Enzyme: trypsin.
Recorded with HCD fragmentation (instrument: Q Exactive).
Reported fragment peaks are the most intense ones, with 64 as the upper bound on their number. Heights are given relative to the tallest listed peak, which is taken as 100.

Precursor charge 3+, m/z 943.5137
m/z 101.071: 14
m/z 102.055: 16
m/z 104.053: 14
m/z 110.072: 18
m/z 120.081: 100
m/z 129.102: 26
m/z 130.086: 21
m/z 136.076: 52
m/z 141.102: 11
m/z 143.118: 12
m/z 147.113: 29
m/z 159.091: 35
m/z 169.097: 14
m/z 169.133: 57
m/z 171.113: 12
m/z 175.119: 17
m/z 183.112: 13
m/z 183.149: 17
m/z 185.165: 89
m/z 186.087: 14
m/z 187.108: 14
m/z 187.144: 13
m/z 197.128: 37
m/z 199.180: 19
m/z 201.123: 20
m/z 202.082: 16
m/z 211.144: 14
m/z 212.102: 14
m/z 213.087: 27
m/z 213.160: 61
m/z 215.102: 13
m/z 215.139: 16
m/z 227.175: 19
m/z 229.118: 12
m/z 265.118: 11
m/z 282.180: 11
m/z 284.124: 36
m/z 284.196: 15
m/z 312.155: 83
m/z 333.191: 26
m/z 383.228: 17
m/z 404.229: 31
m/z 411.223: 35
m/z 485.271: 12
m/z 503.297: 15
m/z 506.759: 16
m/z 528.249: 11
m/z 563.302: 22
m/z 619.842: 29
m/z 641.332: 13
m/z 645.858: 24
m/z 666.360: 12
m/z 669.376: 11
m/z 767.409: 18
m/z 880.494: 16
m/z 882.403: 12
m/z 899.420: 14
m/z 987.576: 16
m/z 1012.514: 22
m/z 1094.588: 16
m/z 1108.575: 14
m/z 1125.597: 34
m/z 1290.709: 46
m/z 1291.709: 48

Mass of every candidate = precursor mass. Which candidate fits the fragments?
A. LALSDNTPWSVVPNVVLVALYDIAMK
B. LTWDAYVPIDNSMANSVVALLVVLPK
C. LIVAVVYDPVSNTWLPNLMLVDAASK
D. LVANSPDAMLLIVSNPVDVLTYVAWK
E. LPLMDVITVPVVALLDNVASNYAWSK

D
For the b and y ions, the match counts are 1 for A, 2 for B, 2 for C, 16 for D and 3 for E.

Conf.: almost certain
Fragment ions: 185.165 [a2], 312.155 [int(PVD)], 213.160 [b2], 169.133 [int(PV-28)], 136.076 [Y immonium], 1291.709 [y11 M+1], 1290.709 [y11], 197.128 [int(PV)], 284.124 [int(PDA)], 159.091 [W immonium], 411.223 [int(PVDV)], 1125.597 [b11], 404.229 [y3], 147.113 [y1], 213.087 [int(PD)], 129.102 [y1-18], 333.191 [y2], 645.858 [y11^2+], 1012.514 [b10], 130.086 [y1-17], 199.180 [int(LL-28)], 227.175 [int(LL)], 767.409 [y6], 1094.588 [y9], 880.494 [y7], 202.082 [int(NS)], 215.139 [int(LT)], 284.196 [b3], 503.297 [y4], 1108.575 [b11-17], 187.108 [int(VS)], 186.087 [int(AN)], 212.102 [int(NP)], 169.097 [int(VS-18)], 104.053 [M immonium], 899.420 [b9], 641.332 [int(PDAMLL)], 187.144 [int(LT-28)], 215.102 [int(VD)], 171.113 [int(VA)], 882.403 [b9-17], 485.271 [b5], 143.118 [int(VA-28)], 666.360 [y5], 265.118 [int(TY)], 528.249 [int(PDAML)]